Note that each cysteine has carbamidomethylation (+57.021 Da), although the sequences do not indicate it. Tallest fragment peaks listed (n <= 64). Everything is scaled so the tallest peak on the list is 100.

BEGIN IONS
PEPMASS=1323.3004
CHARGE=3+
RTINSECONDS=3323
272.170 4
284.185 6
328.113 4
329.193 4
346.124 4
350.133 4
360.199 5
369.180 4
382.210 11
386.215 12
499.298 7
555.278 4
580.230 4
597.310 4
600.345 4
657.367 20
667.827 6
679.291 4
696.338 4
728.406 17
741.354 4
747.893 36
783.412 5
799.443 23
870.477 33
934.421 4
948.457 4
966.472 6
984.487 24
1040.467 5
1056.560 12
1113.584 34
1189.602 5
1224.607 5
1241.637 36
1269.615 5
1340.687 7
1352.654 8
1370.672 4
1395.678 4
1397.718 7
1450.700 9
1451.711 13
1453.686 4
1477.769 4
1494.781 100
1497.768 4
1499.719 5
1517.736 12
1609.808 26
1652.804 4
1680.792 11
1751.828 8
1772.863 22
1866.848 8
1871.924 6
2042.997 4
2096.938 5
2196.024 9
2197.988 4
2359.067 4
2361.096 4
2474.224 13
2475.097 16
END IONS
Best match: VLTAGGFHSNPSTTFYADTEVYDPGVQGWAAAGTLGGPR, secure, 99%
Precursor error: -0.5 ppm | Bond coverage: 26 of 38 | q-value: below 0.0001 | Source protein: Kelch motif/HYR domain protein (MXAN_6245, Q1CYZ9) | Protein positions: 585-623 | Taxon: Myxococcus xanthus | Order not shown by the fragments: V1-H8, S9-N10, P11-T13, T19-E20, P38-R39
Ions assigned: y16 1494.781; y16 2+ 747.893; y13 1241.637; y12 1113.584; y10 870.477; y17 1609.808; b10 984.487; y9 799.443; y18 1772.863; y7 657.367; y8 728.406; y11 1056.560; y4 386.215; b15 1517.736; PGVQ internal 382.210; b16 1680.792; b21 2196.024; b17 1751.828; b18 1866.848; b14-H2O 1352.654; y15 1397.718; y5 499.298; y14 1340.687; b10-H2O 966.472; y19 1871.924; b20 2096.938; b13 1269.615; b20-NH3 2+ 1040.467; b15-H2O 1499.719; b8 783.412; y13-NH3 1224.607; y3 329.193; DTE internal 346.124; b14 1370.672; y16-NH3 1477.769; YAD internal 350.133; y2 272.170; b22 2359.067; y6 600.345; DTE-H2O internal 328.113; a16 1652.804

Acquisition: The sample originates from Myxococcus xanthus DK 1622. Sample conditions: strain: DK1622 derivative. Protein digestion was performed with trypsin. Which instrument? Q Exactive.